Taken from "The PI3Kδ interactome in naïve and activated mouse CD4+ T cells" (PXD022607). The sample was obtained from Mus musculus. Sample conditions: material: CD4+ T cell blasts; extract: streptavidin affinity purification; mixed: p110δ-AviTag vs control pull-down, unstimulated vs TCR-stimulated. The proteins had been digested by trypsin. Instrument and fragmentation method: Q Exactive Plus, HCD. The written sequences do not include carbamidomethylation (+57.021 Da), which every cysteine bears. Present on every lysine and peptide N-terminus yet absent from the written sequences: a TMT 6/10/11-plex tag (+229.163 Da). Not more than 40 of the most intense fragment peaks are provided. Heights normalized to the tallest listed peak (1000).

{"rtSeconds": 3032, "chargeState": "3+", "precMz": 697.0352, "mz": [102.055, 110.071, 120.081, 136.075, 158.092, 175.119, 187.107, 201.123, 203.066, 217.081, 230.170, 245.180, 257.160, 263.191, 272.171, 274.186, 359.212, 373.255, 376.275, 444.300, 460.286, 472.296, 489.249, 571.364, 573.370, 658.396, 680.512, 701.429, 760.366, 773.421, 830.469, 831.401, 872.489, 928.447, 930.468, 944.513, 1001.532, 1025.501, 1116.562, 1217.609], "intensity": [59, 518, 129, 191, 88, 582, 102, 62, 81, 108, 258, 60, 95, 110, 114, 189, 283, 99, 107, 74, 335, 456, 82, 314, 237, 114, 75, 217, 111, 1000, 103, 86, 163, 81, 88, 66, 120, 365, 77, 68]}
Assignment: EIVSDVTDGNEQLSVVR [high, 99%]
PTMs: only the fixed ones; Formula: C85[13C]4H150N23[15N]O33; Calculated monoisotopic mass: 2088.0902 Da; Precursor mass error: -3.1 ppm; Backbone bonds with an ion: 16 of 16; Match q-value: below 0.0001; Organism: Mus musculus; Residues the ladder does not order: none
Annotation:
mz,ion
175.119,y1
274.186,y2
373.255,y3
460.286,y4
573.370,y5
701.429,y6
830.469,y7
944.513,y8
1001.532,y9
1116.562,y10
1217.609,y11
359.212,b1
472.296,b2
571.364,b3
658.396,b4
773.421,b5
872.489,b6
158.092,y1-NH3
257.160,y2-NH3
444.300,a2
187.107,VS internal
201.123,VT internal
203.066,SD internal
217.081,TD internal
102.055,Imm-E
230.170,whole tag